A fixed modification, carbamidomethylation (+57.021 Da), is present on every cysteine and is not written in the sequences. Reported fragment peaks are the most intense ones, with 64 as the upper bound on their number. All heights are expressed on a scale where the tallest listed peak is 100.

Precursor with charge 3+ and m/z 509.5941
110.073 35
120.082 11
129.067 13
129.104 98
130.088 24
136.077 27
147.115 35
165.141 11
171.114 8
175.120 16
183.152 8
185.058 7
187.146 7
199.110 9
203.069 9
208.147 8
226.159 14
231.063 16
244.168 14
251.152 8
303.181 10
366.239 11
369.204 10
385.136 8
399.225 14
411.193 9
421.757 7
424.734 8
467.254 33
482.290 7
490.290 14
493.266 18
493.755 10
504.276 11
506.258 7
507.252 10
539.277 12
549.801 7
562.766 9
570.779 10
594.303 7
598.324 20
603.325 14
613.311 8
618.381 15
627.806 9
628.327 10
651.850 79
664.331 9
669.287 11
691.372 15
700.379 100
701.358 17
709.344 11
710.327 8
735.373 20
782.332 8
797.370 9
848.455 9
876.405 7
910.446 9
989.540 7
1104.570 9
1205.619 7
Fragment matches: 110.073 [Imm-H], 735.373 [y_7], 598.324 [y_11 2+], 493.266 [y_9 2+], 175.120 [y_1], 231.063 [b_2], 399.225 [y_11 3+], 570.779 [b_11-H2O 2+], 369.204 [y_3], 848.455 [y_8], 664.331 [y_6], 203.069 [a_2], 424.734 [y_8 2+], 506.258 [y_4], 549.801 [y_10 2+]
Candidate sequences: {"DDTPLHLAASHGHR": 0.99}
Monoisotopic mass: 1525.7386 Da
Intensity explained: 20%
Cleavages seen: 10 of 13
Protein's organism: Homo sapiens
Cleavage: one end was not made by the enzyme
Order taken from the database: A9-S10, G12-H13

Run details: Sample origin: Homo sapiens. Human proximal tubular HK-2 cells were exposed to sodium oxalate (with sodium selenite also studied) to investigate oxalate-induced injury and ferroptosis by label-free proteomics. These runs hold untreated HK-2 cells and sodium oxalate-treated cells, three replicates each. The digesting enzyme was trypsin. Mass spectrometer Q Exactive, fragmentation HCD.